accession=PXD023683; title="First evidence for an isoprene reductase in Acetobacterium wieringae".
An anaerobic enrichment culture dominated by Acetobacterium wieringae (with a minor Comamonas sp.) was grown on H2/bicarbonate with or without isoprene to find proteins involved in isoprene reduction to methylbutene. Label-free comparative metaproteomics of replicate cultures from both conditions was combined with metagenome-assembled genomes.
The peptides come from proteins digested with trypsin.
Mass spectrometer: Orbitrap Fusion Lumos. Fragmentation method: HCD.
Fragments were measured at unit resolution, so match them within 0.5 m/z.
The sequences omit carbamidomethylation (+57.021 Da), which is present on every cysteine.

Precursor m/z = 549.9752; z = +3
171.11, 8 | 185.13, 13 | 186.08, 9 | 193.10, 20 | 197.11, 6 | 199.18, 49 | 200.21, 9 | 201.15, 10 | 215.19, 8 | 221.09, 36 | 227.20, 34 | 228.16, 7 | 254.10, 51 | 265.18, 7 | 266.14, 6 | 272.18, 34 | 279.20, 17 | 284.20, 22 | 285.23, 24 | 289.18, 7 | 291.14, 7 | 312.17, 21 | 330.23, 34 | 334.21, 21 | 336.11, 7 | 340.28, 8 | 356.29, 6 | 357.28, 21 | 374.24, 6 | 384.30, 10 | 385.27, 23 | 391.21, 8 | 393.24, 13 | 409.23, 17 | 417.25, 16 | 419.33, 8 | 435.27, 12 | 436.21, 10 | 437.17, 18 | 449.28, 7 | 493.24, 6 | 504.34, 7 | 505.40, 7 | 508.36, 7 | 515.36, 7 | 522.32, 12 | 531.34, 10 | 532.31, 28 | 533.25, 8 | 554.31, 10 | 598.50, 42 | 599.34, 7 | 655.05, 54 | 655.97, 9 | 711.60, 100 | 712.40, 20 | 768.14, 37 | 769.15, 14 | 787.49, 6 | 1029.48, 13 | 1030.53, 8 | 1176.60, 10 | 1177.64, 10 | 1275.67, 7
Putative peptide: ILLLGPDRFDDFVK - 99%
Mods: none
Molecular formula: C78H122N18O21
Intensity explained: 37%
Bonds covered: 6 of 13
Neutral mass: 1646.904 Da
Fragment ions:
171.11, 8 n/a | 185.13, 13 n/a | 186.08, 9 n/a | 193.10, 20 n/a | 197.11, 6 y_3++ | 199.18, 49 a_2 | 200.21, 9 n/a | 201.15, 10 n/a | 215.19, 8 n/a | 221.09, 36 n/a | 227.20, 34 b_2 | 228.16, 7 n/a | 254.10, 51 n/a | 265.18, 7 n/a | 266.14, 6 n/a | 272.18, 34 n/a | 279.20, 17 n/a | 284.20, 22 n/a | 285.23, 24 n/a | 289.18, 7 n/a | 291.14, 7 n/a | 312.17, 21 a_3 or y_5++ | 330.23, 34 n/a | 334.21, 21 n/a | 336.11, 7 n/a | 340.28, 8 b_3 | 356.29, 6 n/a | 357.28, 21 n/a | 374.24, 6 n/a | 384.30, 10 n/a | 385.27, 23 n/a | 391.21, 8 n/a | 393.24, 13 y_3 | 409.23, 17 n/a | 417.25, 16 n/a | 419.33, 8 n/a | 435.27, 12 b_4-H2O | 436.21, 10 n/a | 437.17, 18 y_11+++ | 449.28, 7 n/a | 493.24, 6 n/a | 504.34, 7 b_9-H2O++ | 505.40, 7 n/a | 508.36, 7 y_4 | 515.36, 7 n/a | 522.32, 12 n/a | 531.34, 10 n/a | 532.31, 28 n/a | 533.25, 8 n/a | 554.31, 10 n/a | 598.50, 42 y_10++ | 599.34, 7 n/a | 655.05, 54 y_11++ | 655.97, 9 n/a | 711.60, 100 y_12++ | 712.40, 20 n/a | 768.14, 37 y_13++ | 769.15, 14 n/a | 787.49, 6 n/a | 1029.48, 13 n/a | 1030.53, 8 n/a | 1176.60, 10 n/a | 1177.64, 10 n/a | 1275.67, 7 n/a